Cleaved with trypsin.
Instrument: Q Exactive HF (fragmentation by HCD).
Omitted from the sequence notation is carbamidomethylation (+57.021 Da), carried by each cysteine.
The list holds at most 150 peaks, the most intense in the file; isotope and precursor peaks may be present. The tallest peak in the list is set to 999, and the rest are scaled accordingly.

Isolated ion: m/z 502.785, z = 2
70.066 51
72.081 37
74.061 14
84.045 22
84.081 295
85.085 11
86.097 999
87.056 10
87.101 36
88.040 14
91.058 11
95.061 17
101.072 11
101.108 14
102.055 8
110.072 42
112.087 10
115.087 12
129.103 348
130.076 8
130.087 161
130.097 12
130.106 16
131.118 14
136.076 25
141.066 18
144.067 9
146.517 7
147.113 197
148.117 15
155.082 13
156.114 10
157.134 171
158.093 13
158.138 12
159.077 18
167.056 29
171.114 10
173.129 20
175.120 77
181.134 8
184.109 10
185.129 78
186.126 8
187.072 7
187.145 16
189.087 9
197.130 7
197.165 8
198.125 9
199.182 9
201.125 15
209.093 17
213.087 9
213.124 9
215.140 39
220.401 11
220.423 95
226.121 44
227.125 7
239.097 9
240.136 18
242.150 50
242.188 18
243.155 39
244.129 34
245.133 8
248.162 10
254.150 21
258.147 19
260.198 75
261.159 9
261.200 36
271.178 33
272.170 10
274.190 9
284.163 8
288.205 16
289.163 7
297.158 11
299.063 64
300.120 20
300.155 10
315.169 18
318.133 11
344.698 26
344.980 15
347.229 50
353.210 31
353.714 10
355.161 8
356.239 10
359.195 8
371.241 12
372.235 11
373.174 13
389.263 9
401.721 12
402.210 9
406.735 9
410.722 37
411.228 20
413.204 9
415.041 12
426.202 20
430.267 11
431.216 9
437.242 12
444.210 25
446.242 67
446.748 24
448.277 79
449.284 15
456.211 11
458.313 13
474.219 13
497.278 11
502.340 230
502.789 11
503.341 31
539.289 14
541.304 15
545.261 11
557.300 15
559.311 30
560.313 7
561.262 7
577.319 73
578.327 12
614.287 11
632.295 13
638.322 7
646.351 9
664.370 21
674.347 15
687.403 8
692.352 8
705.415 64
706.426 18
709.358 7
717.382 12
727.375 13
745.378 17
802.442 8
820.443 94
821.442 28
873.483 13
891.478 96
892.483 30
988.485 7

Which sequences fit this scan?
IADKETSLK
How sure: very strong, 99%
Not ruled out: none in contention

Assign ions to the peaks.
86.097 immonium L/I, 129.103 y1-H2O, 84.081 immonium K-NH3, 147.113 y1, 157.134 a2, 130.087 y1-NH3, 891.478 y8, 820.443 y7, 448.277 y4, 185.129 b2, 260.198 y2, 577.319 y5, 446.242 y8++, 705.415 y6, 347.229 y3, 410.722 y7++, 87.101 immonium L/I isotope, 244.129 int(DK), 353.210 y6++, 559.311 y5-H2O, 892.483 y8 isotope, 821.442 y7 isotope, 344.698 y6-NH3++, 444.210 int(ADKE), 84.045 immonium E-H2O, 173.129 int(SL-CO), 258.147 int(KE), 315.169 int(ADK), 240.136 int(KE-H2O), 159.077 int(AD-CO), 242.188 y2-H2O, 745.378 b7, 201.125 int(SL), 148.117 y1 isotope, 449.284 y4 isotope, 557.300 b5, 101.108 immonium K, 88.040 immonium D, 74.061 immonium T, 539.289 b5-H2O, 474.219 int(DKET), 373.174 int(DKE), 717.382 a7, 158.138 a2 isotope, 437.242 y8-H2O++, 401.721 y7-H2O++, 578.327 y5 isotope, 85.085 immonium K-NH3 isotope, 430.267 y4-H2O, 300.155 b3, 353.714 y6++ isotope, 431.216 int(ETSL), 402.210 y7-NH3++, 189.087 int(TS), 687.403 y6-H2O, 102.055 immonium E, 359.195 int(KET), 355.161 int(DKE-H2O), 245.133 int(DK) isotope, 560.313 y5-H2O isotope, 187.072 int(AD), 289.163 y5++

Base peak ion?
The m/z 86.097 peak is immonium L/I, meaning the immonium ion of leucine or isoleucine.

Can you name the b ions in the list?
b2, b3, b5 and b7.

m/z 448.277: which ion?
m/z 448.277 is labelled y4, which refers to the last 4 residues (TSLK), charge 1+.

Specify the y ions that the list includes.
y1, y2, y3, y4, y5, y6, y7 and y8.